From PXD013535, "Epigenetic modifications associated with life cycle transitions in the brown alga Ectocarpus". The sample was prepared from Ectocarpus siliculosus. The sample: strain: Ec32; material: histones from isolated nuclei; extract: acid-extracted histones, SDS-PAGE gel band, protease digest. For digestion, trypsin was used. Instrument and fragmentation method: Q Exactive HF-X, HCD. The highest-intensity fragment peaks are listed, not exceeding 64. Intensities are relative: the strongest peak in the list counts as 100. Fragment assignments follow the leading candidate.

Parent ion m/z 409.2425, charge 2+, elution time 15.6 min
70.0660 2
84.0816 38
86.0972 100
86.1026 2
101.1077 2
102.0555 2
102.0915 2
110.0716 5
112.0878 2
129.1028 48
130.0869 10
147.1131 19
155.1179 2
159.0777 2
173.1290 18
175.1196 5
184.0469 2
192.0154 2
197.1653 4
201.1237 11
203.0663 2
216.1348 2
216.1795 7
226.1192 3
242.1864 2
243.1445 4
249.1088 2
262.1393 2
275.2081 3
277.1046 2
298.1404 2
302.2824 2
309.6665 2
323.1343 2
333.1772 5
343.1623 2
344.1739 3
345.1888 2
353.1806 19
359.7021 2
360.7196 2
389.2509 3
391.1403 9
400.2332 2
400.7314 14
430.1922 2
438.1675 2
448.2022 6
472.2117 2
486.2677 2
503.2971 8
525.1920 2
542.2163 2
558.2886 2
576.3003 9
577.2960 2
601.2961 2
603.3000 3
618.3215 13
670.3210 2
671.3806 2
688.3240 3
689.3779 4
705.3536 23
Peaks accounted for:
- immonium L/I, 86.0972
- y1-H2O, 129.1028
- immonium K-NH3, 84.0816
- y1, 147.1131
- precursor-NH3++, 400.7314
- y1-NH3, 130.0869
- y5, 576.3003
- y4, 448.2022
- y3, 333.1772
- y6, 689.3779
- y4-H2O, 430.1922
- b2, 242.1864
- y2, 262.1393
- a1, 101.1077
- precursor-H2O++, 400.2332
- y5-H2O, 558.2886
- b6, 671.3806
- y6++, 345.1888
Likeliest peptide: KIKDADK [99%]
Mods: none | Monoisotopic mass: 816.4705 Da | Error: -0.1 ppm | Protein match: MRPL25 domain-containing protein (Esi_0058_0050, D7G4S4) | Protein positions: 57-63 | Taxon: Ectocarpus siliculosus | Neutral mass: 816.470 Da
Probably co-isolated: LSDNNKK (2+), giving b2 201.1237, y2 275.2081, y3 389.2509, y4 503.2971, y5 618.3215, y6 705.3536